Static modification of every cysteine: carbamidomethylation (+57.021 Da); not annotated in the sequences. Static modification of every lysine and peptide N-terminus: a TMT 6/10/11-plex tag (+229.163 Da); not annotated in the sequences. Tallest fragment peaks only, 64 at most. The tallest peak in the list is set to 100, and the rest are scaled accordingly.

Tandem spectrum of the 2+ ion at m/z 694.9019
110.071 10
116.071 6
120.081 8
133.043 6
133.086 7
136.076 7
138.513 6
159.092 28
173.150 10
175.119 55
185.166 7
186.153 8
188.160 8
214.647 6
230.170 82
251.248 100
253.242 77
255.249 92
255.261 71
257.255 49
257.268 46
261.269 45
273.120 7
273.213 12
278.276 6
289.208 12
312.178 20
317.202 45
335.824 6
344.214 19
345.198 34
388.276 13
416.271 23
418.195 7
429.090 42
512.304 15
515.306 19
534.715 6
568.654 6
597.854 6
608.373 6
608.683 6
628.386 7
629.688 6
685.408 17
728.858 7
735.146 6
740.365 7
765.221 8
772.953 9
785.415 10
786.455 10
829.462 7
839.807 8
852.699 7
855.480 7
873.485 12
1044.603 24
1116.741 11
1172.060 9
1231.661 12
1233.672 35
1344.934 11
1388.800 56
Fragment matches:
mz,ion
175.119,y(1)
230.170,whole tag
273.120,y(2)-NH3
317.202,a(1)
345.198,b(1)
515.306,b(3)
628.386,b(4)
685.408,b(5)
786.455,b(6)
855.480,b(7)-H2O
873.485,b(7)
1044.603,y(10)
1388.800,precursor
Best match: DLGLGTSLLDR - 99%
Formula: C57[13C]4H106N15[15N]O20 | Intensity explained: 28% | Backbone bonds with an ion: 7 of 10 | Precursor neutral mass: 1387.789 Da

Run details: In terms of species, the sample is from Cyprinodon variegatus. Protease used: trypsin. Instrument: LTQ Orbitrap Elite.